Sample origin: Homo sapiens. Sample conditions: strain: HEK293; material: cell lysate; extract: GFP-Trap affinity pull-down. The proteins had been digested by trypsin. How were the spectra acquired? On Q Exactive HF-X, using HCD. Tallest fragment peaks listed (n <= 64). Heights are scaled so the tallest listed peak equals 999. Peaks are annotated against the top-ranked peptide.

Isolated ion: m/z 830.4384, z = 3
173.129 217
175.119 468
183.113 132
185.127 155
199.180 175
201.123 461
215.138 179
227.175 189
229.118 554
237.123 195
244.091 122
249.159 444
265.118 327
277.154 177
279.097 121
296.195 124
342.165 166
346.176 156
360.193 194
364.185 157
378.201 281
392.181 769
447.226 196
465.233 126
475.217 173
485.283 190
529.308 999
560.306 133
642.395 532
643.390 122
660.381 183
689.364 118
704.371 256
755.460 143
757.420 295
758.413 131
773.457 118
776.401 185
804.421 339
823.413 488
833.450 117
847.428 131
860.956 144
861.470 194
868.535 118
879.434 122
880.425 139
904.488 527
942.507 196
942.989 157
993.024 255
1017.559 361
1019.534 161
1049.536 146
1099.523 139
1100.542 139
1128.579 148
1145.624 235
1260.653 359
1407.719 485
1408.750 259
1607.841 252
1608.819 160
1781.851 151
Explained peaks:
529.308  y_4
392.181  b_3
229.118  b_2
642.395  y_5
904.488  y_7
1407.719  y_11
175.119  y_1
201.123  a_2
249.159  internal YI-CO
1017.559  y_8
1260.653  y_10
804.421  y_13 2+
265.118  internal TY
757.420  y_6
378.201  internal YIT
704.371  y_11 2+
993.024  y_16 2+
1607.841  y_13
1145.624  y_9
942.507  y_15 2+
237.123  internal TY-CO
360.193  internal YIT-H2O
215.138  internal IT
277.154  internal YI
364.185  a_3
860.956  y_14 2+
465.233  internal TYLS
244.091  internal DQ
279.097  internal DY
Assignment: LDYITYLSIFDQLFDIPKER
P(correct): 99%
Mods: none | Formula: C118H177N25O34 | Theoretical neutral mass: 2488.2890 Da | Matched intensity: 63% | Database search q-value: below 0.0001 | Order not fixed by the main ion series: L1-D2, S8-I9, P17-E19